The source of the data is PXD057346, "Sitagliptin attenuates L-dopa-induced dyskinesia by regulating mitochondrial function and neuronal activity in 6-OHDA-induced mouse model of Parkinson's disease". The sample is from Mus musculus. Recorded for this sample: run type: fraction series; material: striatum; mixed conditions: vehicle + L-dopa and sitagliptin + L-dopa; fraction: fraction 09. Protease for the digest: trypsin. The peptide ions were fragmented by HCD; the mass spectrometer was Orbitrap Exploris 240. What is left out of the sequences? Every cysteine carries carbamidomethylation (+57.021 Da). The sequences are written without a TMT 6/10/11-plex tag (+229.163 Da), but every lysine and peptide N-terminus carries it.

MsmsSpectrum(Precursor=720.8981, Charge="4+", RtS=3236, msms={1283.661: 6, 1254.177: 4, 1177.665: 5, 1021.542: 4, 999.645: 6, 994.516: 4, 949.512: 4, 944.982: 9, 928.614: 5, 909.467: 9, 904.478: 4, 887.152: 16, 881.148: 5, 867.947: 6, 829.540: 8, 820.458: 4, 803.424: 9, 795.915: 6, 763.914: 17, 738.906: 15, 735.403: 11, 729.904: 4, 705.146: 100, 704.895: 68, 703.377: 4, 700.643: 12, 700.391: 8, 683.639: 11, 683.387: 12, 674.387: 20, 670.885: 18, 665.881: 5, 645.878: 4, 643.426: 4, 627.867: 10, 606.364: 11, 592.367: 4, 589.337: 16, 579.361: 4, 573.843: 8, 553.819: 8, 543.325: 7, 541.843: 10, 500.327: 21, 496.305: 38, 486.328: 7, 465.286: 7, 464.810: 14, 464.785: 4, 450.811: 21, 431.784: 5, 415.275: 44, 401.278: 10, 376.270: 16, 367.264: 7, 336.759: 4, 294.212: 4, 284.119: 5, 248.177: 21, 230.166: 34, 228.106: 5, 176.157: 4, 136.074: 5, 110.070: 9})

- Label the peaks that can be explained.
  - 376.27: y1
- 367.26: y2²⁺
- 431.78: y3²⁺
- 496.31: y4²⁺
- 553.82: y5²⁺
- 1177.67: y6
- 589.34: y6²⁺
- 645.88: y7²⁺
- 674.39: y8²⁺
- 738.91: y9²⁺
- 803.42: y10²⁺
- 867.95: y11²⁺
- 294.21: b1²⁺
- 829.54: b3
- 415.28: b3²⁺
- 928.61: b4
- 464.81: b4²⁺
- 999.65: b5
- 500.33: b5²⁺
- 573.84: b6²⁺
- 795.92: b10²⁺
- 665.88: y8-NH3²⁺
- 729.90: y9-H2O²⁺
- 704.90: p-CH4SO⁴⁺
- 230.17: intact tag
- 705.15: p-CH4SO⁴⁺ 13C

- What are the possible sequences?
  - KLEVAM[+15.9949]EEEGLADEEKK (confidence 0.99)

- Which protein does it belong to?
  Serine/threonine-protein kinase 38-like (Stk38l, Q7TSE6), residues 48 to 64.

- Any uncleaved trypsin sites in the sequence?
  2 altogether: after K1 and K16.

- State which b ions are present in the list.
  b1, b3, b4, b5, b6 and b10.